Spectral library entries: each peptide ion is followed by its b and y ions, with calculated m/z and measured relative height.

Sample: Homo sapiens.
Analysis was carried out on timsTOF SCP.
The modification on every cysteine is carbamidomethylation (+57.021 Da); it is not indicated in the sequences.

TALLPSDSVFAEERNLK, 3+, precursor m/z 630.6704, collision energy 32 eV
(286.176, 500) b3
(697.849, 899) y12(2+)
(746.376, 726) y13(2+)
(788.426, 826) y6
(802.918, 854) y14(2+)
(859.460, 381) y15(2+)
(859.463, 999) y7
(872.449, 954) b16(2+)
(1006.532, 209) y8

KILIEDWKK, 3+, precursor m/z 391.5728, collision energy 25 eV
(242.186, 298) b2
(275.208, 170) y2
(355.270, 583) b3
(409.724, 506) y6(2+)
(461.287, 597) y3
(466.266, 569) y7(2+)
(468.354, 347) b4
(513.803, 389) b8(2+)
(522.808, 402) y8(2+)
(576.314, 999) y4
(705.357, 562) y5
(712.424, 389) b6
(818.441, 323) y6
(931.525, 309) y7

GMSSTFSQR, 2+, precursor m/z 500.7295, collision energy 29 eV
(276.101, 627) b3
(390.210, 799) y3
(537.278, 930) y4
(611.249, 696) b6
(638.326, 972) y5
(725.358, 999) y6
(812.390, 902) y7
(943.430, 475) y8